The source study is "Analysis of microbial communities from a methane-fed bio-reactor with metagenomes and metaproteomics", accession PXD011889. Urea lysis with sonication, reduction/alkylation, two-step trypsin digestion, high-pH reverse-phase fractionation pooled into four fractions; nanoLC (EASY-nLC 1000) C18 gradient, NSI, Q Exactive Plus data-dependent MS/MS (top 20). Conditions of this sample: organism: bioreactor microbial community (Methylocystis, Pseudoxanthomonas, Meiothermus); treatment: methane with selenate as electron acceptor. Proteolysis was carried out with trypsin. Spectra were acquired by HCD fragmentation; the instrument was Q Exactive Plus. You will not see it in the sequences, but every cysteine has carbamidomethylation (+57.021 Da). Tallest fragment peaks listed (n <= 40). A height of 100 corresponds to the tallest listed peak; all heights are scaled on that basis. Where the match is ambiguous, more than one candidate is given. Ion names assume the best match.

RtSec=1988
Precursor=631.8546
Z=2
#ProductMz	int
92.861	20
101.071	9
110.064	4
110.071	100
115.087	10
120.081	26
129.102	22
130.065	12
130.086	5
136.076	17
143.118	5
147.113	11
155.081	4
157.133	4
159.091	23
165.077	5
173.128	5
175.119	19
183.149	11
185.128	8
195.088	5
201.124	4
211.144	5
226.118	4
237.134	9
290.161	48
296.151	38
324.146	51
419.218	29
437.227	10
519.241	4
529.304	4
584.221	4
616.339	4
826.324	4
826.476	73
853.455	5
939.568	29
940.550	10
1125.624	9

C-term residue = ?
Arginine, i.e. R.

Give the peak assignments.
y1 175.12 | y5 529.30 | y6 616.34 | y8 826.48 | y9 939.57 | y10 1125.62 | b2 324.15 | b3 437.23 | b3-H2O 419.22 | a2 296.15 | LS-CO internal 173.13 | LP-CO internal 183.15 | LS internal 201.12 | LP internal 211.14 | H immonium 110.07 | W immonium 159.09

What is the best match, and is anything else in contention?
HWLPLSPVTGR, probability 99%

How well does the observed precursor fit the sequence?
The theoretical m/z is 631.8538, which gives an error of +1.2 ppm.

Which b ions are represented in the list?
b2 and b3.